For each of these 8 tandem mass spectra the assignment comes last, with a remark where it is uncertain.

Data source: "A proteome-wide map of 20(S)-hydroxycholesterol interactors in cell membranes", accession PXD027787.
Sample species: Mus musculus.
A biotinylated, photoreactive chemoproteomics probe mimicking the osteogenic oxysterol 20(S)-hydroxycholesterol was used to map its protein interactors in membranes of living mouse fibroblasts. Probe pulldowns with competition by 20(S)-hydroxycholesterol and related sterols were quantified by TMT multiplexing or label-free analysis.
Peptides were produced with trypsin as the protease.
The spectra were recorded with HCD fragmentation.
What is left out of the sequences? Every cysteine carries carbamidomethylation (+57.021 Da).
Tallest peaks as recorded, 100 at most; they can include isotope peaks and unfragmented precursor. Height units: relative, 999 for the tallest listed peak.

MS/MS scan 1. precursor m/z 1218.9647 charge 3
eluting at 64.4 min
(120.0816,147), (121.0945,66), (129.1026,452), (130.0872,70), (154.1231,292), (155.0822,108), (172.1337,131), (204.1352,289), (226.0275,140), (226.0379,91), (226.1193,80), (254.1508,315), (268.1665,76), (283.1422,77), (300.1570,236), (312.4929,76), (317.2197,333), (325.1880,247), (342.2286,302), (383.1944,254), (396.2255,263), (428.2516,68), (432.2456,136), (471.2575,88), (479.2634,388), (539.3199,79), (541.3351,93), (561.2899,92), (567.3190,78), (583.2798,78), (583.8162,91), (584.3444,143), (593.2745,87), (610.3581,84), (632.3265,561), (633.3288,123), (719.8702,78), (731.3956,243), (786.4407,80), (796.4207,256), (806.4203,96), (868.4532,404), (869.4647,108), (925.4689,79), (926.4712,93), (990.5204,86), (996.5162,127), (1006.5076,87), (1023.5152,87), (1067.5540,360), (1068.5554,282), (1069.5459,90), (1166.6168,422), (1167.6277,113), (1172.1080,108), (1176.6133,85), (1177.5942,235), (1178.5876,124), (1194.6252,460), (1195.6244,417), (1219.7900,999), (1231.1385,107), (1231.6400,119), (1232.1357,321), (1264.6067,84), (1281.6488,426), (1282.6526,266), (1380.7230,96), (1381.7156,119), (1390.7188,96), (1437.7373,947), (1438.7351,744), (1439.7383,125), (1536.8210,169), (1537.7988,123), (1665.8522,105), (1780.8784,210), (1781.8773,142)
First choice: [Carbamyl]-KLDALTTGFGFPVGAATLADEVGVDVAQHVAEDLGK
Confidence: high
PTMs: carbamylation on the N-terminus
Calculated mass: 3653.8577 Da
Source protein: Trifunctional enzyme subunit alpha, mitochondrial (Hadha, Q8BMS1)
Measured neutral mass: 3653.872 Da
Ion assignments: 120.08: immonium F | 129.10: y_1-H2O | 130.09: y_1-NH3 | 204.14: y_2 | 254.15: PVG internal | 268.17: b_2-NH3 | 300.16: LDA internal | 317.22: y_3 | 325.19: PVGA internal | 383.19: b_3-NH3 | 396.23: PVGAA internal | 432.25: y_4 | 471.26: b_4 | 561.29: y_5 | 567.32: b_5-NH3 | 583.82: y_11++ | 584.34: b_5 | 632.33: y_6 | 633.33: y_6 isotope | 731.40: y_7 | 786.44: b_7 | 868.45: y_8 | 926.47: y_18++ | 990.52: b_9 | 996.52: y_9 | 1067.55: y_10 | 1068.56: y_10 isotope | 1166.62: y_11 | 1167.63: y_11 isotope | 1176.61: b_11-H2O | 1177.59: b_11-NH3 | 1178.59: b_11-NH3 isotope | 1194.63: b_11 | 1195.62: b_11 isotope | 1231.14: y_25++ | 1231.64: y_25++ isotope | 1232.14: y_25++ 2nd isotope | 1264.61: y_12-NH3 | 1281.65: y_12 | 1282.65: y_12 isotope | 1380.72: y_13 | 1381.72: y_13 isotope | 1437.74: y_14 | 1438.74: y_14 isotope | 1439.74: y_14 2nd isotope | 1536.82: y_15 | 1665.85: y_16 | 1780.88: y_17 | 1781.88: y_17 isotope

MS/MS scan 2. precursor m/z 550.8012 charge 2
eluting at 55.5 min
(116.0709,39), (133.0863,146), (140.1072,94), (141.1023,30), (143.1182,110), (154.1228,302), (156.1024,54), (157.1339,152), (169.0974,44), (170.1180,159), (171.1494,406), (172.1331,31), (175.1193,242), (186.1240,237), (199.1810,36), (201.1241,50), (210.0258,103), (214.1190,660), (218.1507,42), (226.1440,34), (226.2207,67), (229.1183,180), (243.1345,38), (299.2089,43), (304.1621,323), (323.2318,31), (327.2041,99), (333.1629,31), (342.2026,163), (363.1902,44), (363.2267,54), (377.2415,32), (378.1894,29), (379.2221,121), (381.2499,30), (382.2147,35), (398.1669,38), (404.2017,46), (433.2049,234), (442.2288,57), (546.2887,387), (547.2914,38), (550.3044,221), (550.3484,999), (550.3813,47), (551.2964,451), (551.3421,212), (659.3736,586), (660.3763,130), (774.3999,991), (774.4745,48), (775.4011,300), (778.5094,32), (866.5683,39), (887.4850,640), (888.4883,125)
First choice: [Carbamyl]-GIIDLIEER
Confidence: high
PTMs: carbamylation on the N-terminus
Calculated mass: 1099.5873 Da
Source protein: Elongation factor G, mitochondrial (Gfm1, Q8K0D5)
Measured neutral mass: 1099.588 Da
Ion assignments: 175.12: y_1 | 186.12: a_2 | 201.12: ID-CO internal | 214.12: b_2 | 229.12: ID internal | 243.13: IE internal | 299.21: a_3 | 304.16: y_2 | 327.20: b_3 | 342.20: IID internal | 433.20: y_3 | 442.23: b_4 | 546.29: y_4 | 547.29: y_4 isotope | 659.37: y_5 | 660.38: y_5 isotope | 774.40: y_6 | 775.40: y_6 isotope | 887.49: y_7 | 888.49: y_7 isotope

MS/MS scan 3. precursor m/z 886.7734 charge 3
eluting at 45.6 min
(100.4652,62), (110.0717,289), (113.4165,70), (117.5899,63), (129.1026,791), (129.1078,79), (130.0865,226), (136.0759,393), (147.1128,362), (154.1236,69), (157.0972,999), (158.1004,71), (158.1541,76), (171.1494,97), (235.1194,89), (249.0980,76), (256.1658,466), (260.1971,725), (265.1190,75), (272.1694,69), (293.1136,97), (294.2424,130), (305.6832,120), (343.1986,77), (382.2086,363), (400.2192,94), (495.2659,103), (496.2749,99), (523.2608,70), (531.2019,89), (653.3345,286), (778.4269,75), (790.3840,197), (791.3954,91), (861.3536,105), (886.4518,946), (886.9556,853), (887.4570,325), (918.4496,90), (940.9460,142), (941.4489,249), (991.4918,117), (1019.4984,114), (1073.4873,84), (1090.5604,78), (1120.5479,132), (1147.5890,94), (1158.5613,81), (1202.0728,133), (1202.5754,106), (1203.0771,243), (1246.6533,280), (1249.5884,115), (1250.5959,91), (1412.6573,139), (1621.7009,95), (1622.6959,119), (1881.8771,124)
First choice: [Carbamyl]-LVSGIQHPGSAGVYETTQHFMDIK
Confidence: high
PTMs: carbamylation on the N-terminus
Calculated mass: 2657.2908 Da
Source protein: Protein ERGIC-53 (Lman1, Q9D0F3)
Measured neutral mass: 2657.298 Da
Ion assignments: 110.07: immonium H | 129.10: a_1 | 130.09: y_1-NH3 | 136.08: immonium Y | 147.11: y_1 | 157.10: b_1 | 158.10: b_1 isotope | 235.12: HP internal | 256.17: b_2 | 260.20: y_2 | 265.12: YE-CO internal | 293.11: YE internal | 343.20: b_3 | 382.21: b_4-H2O | 400.22: b_4 | 531.20: HFMD internal | 653.33: y_5 | 778.43: b_7 | 918.45: y_7 | 940.95: y_17++ | 941.45: y_17++ isotope | 1019.50: y_8 | 1090.56: b_11 | 1120.55: y_9 | 1147.59: b_12 | 1158.56: y_21++ | 1202.07: y_22++ | 1202.58: y_22++ isotope | 1203.08: y_22++ 2nd isotope | 1246.65: b_13 | 1249.59: y_10 | 1250.60: y_10 isotope | 1412.66: y_11

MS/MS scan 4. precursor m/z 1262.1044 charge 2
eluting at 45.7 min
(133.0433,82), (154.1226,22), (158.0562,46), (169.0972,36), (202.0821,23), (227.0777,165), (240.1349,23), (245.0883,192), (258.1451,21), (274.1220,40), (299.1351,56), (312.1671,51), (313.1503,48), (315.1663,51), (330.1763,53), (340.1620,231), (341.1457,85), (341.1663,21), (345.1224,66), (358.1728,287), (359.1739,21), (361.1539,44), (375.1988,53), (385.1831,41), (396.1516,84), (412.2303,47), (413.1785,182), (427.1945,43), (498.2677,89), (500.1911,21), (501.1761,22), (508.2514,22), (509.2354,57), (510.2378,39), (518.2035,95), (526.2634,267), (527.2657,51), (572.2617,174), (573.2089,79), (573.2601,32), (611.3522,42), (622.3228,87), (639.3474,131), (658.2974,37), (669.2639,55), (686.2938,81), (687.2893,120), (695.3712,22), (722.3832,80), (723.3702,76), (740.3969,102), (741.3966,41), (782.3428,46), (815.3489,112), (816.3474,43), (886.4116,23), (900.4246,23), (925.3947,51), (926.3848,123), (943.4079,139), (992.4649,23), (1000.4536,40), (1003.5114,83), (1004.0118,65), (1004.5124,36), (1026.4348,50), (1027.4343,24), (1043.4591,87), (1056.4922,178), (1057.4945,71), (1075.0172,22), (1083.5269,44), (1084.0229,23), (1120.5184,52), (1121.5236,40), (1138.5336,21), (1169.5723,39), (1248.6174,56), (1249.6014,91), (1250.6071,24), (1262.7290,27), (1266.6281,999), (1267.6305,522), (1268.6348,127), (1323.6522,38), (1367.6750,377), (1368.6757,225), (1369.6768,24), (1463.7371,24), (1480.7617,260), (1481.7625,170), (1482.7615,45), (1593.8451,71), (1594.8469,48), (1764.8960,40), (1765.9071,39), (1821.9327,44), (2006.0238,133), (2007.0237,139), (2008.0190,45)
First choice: [Carbamyl]-NSLCPSGGNILTPLLQQDCHQK
Confidence: high
PTMs: carbamylation on the N-terminus
Calculated mass: 2522.2006 Da
Source protein: CD81 antigen (Cd81, P35762)
Measured neutral mass: 2522.194 Da
Ion assignments: 133.04: immonium C(cam) | 158.06: b_1 | 202.08: SGG internal | 227.08: b_2-H2O | 245.09: b_2 | 258.15: y_2-NH3 | 274.12: LC internal | 299.14: PSGG internal | 330.18: a_3 | 340.16: b_3-H2O | 341.15: b_3-NH3 | 341.17: b_3-H2O isotope | 345.12: CPS internal | 358.17: b_3 | 359.17: b_3 isotope | 361.15: SLC internal | 412.23: y_3 | 413.18: PSGGN internal | 500.19: b_4-H2O | 501.18: b_4-NH3 | 518.20: b_4 | 526.26: PSGGNI internal | 527.27: PSGGNI internal isotope | 572.26: y_4 | 573.26: y_4 isotope | 687.29: y_5 | 695.37: PLLQQD internal | 815.35: y_6 | 816.35: y_6 isotope | 925.39: y_7-H2O | 926.38: y_7-NH3 | 943.41: y_7 | 1003.51: y_18++ | 1004.01: y_18++ isotope | 1004.51: y_18++ 2nd isotope | 1026.43: b_10-NH3 | 1027.43: b_10-NH3 isotope | 1043.46: b_10 | 1056.49: y_8 | 1057.49: y_8 isotope | 1075.02: y_19-NH3++ | 1083.53: y_19++ | 1084.02: y_19++ isotope | 1138.53: b_11-H2O | 1169.57: y_9 | 1248.62: y_10-H2O | 1249.60: y_10-NH3 | 1250.61: y_10-NH3 isotope | 1266.63: y_10 | 1267.63: y_10 isotope | 1268.63: y_10 2nd isotope | 1367.68: y_11 | 1368.68: y_11 isotope | 1369.68: y_11 2nd isotope | 1463.74: y_12-NH3 | 1480.76: y_12 | 1481.76: y_12 isotope | 1482.76: y_12 2nd isotope | 1593.85: y_13 | 1594.85: y_13 isotope | 1764.90: y_15 | 1765.91: y_15 isotope | 1821.93: y_16 | 2006.02: y_18 | 2007.02: y_18 isotope | 2008.02: y_18 2nd isotope

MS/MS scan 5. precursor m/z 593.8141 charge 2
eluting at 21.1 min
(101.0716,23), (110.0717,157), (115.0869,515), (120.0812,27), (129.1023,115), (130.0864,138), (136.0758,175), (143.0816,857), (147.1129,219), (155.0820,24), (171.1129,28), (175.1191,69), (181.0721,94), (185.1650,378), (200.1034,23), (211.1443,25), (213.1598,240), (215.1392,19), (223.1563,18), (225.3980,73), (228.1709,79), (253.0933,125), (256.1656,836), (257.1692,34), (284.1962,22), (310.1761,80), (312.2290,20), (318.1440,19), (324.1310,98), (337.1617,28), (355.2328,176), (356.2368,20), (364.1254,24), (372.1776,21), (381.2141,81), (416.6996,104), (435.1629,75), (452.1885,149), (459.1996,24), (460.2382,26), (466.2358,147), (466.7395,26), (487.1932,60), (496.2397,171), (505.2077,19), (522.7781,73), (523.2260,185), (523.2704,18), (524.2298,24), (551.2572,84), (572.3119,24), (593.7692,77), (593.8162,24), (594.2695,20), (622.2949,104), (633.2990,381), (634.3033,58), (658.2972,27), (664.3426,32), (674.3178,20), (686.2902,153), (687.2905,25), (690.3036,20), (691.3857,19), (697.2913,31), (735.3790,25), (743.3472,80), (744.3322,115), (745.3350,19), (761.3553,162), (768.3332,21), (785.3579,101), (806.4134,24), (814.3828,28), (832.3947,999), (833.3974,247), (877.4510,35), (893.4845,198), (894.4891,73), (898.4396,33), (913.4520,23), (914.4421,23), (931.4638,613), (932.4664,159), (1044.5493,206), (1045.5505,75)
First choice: [Carbamyl]-VLVAQHDAYK
Confidence: high
PTMs: carbamylation on the N-terminus
Calculated mass: 1185.6142 Da
Source protein: Electron transfer flavoprotein subunit alpha, mitochondrial (Etfa, Q99LC5)
Measured neutral mass: 1185.614 Da
Ion assignments: 101.07: immonium Q | 110.07: immonium H | 115.09: a_1 | 129.10: y_1-H2O | 130.09: y_1-NH3 | 136.08: immonium Y | 143.08: b_1 | 147.11: y_1 | 171.11: VA internal | 185.17: LV-CO internal | 200.10: AQ internal | 213.16: LV internal | 228.17: a_2 | 253.09: HD internal | 256.17: b_2 | 257.17: b_2 isotope | 284.20: LVA internal | 310.18: y_2 | 324.13: HDA internal | 337.16: AQH internal | 355.23: b_3 | 356.24: b_3 isotope | 372.18: y_6-H2O++ | 381.21: y_3 | 416.70: y_7++ | 452.19: AQHD internal | 466.24: y_8++ | 466.74: y_8++ isotope | 487.19: HDAY internal | 496.24: y_4 | 522.78: y_9++ | 593.82: parent++ | 633.30: y_5 | 634.30: y_5 isotope | 691.39: b_6 | 743.35: y_6-H2O | 744.33: y_6-NH3 | 745.34: y_6-NH3 isotope | 761.36: y_6 | 806.41: b_7 | 814.38: y_7-H2O | 832.39: y_7 | 833.40: y_7 isotope | 877.45: b_8 | 913.45: y_8-H2O | 914.44: y_8-NH3 | 931.46: y_8 | 932.47: y_8 isotope | 1044.55: y_9 | 1045.55: y_9 isotope

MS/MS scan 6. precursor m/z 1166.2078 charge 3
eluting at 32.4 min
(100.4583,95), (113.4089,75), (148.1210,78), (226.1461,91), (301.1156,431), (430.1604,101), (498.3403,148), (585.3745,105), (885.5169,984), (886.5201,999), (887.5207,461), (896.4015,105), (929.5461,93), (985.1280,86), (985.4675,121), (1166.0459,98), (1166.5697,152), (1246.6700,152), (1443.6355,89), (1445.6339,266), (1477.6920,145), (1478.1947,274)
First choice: GNEIEPGNNAYGSQSDTDASELTSEESKSPLIR isolated at M+1
Confidence: low
Alternatives: GNEIEPGN[Deamidated]NAYGSQSDTDASELTSEESKSPLIR - very low; GNEIEPGNN[Deamidated]AYGSQSDTDASELTSEESKSPLIR - very low
Deamidation and a 13C precursor both add about 1 Da.
Measured neutral mass: 3495.602 Da (M+1 peak)
Ion assignments (best match): 301.12: b_3 | 498.34: y_4 | 585.37: y_5 | 929.55: y_8 | 1246.67: y_11

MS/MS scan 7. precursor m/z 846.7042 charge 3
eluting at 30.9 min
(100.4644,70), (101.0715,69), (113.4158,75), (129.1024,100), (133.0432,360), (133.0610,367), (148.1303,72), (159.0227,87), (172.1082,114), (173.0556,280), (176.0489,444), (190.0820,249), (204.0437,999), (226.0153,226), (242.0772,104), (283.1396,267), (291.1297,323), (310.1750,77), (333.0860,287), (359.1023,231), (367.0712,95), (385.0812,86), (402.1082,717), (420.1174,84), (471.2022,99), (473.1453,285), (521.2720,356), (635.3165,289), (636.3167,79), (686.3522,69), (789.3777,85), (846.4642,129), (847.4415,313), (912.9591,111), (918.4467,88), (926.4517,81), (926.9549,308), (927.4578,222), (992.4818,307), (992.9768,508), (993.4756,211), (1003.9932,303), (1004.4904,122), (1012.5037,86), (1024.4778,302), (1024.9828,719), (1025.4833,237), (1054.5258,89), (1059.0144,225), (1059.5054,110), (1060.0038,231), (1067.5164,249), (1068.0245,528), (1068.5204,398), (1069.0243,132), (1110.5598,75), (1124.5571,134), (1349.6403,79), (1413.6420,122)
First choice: [Carbamyl]-CESAPGCGVWQRPM[Oxidation]IDNPNYK
Confidence: low
Measured neutral mass: 2537.091 Da
Ion assignments: 101.07: immonium Q | 129.10: y_1-H2O | 133.04: immonium C(cam) | 176.05: a_1 | 204.04: b_1 | 310.18: y_2 | 333.09: b_2 | 402.11: b_3-H2O | 420.12: b_3 | 471.20: PGCGV internal | 473.15: b_4-H2O | 521.27: y_4 | 635.32: y_5 | 636.32: y_5 isotope | 789.38: y_12++ | 992.48: y_17-CH4SO++ | 992.98: y_17-CH4SO++ isotope | 993.48: y_17-CH4SO++ 2nd isotope | 1024.48: y_17++ | 1024.98: y_17++ isotope | 1025.48: y_17++ 2nd isotope | 1060.00: y_18++

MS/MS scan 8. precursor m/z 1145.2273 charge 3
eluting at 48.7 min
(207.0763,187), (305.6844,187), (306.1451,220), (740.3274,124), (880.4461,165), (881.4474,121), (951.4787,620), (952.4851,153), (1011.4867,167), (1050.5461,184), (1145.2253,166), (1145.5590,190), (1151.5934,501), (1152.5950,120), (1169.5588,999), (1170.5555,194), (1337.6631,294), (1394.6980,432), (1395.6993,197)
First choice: [Carbamyl]-YVLTGRYDSAPATDGSGTALGWTVAWKNNYR
Confidence: low
Measured neutral mass: 3432.660 Da
Ion assignments: 207.08: b_1 | 306.15: b_2 | 880.45: y_6 | 881.45: y_6 isotope | 951.48: y_7 | 952.49: y_7 isotope | 1011.49: b_8 | 1050.55: y_8 | 1145.23: parent+++ | 1145.56: parent+++ isotope | 1151.59: y_9 | 1152.60: y_9 isotope | 1169.56: b_10 | 1170.56: b_10 isotope | 1394.70: y_11 | 1395.70: y_11 isotope